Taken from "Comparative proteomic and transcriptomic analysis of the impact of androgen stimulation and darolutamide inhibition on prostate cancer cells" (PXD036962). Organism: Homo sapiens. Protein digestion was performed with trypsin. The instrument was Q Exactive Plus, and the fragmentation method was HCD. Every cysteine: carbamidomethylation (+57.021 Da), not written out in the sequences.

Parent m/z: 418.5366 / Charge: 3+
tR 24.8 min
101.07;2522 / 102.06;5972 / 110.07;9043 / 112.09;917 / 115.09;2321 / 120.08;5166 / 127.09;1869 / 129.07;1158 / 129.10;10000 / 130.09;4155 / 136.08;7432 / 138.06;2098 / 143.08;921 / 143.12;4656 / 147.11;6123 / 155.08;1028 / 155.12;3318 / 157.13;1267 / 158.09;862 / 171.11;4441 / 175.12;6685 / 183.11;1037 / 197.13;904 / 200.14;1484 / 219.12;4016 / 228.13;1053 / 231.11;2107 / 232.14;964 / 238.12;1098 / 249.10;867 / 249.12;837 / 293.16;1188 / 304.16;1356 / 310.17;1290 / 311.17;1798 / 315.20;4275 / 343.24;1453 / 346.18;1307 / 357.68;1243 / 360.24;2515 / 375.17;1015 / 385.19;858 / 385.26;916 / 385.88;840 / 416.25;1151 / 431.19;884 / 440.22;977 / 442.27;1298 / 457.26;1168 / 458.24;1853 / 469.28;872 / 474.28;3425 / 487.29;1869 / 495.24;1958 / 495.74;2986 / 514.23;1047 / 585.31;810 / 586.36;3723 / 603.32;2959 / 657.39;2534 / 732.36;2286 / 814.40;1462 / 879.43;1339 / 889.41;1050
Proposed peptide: M(ox)VQFEENGRK
How sure: 99%
Modifications: oxidation on M1
Elemental formula: C52H84N16O18S
Calculated monoisotopic mass: 1252.5870 Da
Organism: Homo sapiens
Observed mass: 1252.588 Da
Matched peaks: 147.11 -> y1; 360.24 -> y3; 474.28 -> y4; 603.32 -> y5; 732.36 -> y6; 879.43 -> y7; 440.22 -> y7++; 375.17 -> b3; 129.10 -> y1-H2O; 130.09 -> y1-NH3; 585.31 -> y5-H2O; 293.16 -> y5-H2O++; 357.68 -> y6-H2O++; 495.24 -> y8-H2O++; 495.74 -> y8-NH3++; 183.11 -> b2-CH4SO; 311.17 -> b3-CH4SO; 458.24 -> b4-CH4SO; 219.12 -> a2; 101.07 -> imm. Q; 102.06 -> imm. E; 112.09 -> imm. R-NH3; 120.08 -> imm. F